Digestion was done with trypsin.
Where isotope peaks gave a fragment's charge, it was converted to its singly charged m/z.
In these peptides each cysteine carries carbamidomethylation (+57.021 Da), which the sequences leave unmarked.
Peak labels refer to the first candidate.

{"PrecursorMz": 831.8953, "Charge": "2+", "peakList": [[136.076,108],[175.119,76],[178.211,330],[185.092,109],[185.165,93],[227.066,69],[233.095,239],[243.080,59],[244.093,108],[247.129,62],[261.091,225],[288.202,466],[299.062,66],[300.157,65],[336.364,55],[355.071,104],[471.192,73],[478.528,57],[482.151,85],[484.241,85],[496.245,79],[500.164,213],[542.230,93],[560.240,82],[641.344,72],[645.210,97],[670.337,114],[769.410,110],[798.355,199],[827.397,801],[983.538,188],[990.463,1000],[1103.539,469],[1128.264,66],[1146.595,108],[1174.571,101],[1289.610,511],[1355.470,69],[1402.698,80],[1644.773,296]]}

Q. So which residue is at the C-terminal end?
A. Arginine (R)

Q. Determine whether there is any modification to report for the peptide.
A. No, nothing to report.

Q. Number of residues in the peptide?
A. A total of 14 residues.

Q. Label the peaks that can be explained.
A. 175.12 = y1 | 288.20 = y2 | 641.34 = y5 | 827.40 = y7 | 990.46 = y8 | 1103.54 = y9 | 1174.57 = y10 | 1289.61 = y11 | 1402.70 = y12 | 261.09 = b2 | 560.24 = b5 | 243.08 = b2-18 | 471.19 = b4-18 | 542.23 = b5-18 | 233.10 = a2 | 300.16 = internal IDA | 136.08 = imm. Y

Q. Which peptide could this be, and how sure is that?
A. EMIDALYGEHTDLR
Estimated confidence: 99%

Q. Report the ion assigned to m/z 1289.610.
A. The identity of the m/z 1289.610 peak is y11: the last 11 residues (DALYGEHTDLR), charge 1+.

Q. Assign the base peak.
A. That's y8 at m/z 990.463, in other words the last 8 residues (YGEHTDLR), charge 1+.

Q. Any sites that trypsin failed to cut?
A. The peptide contains none.

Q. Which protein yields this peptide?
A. Metaxin-1 isoform X1 (LOC118274174, A0A9R0DC08, Spodoptera frugiperda), residues 147 to 160 (other genes whose proteins hold it: 1).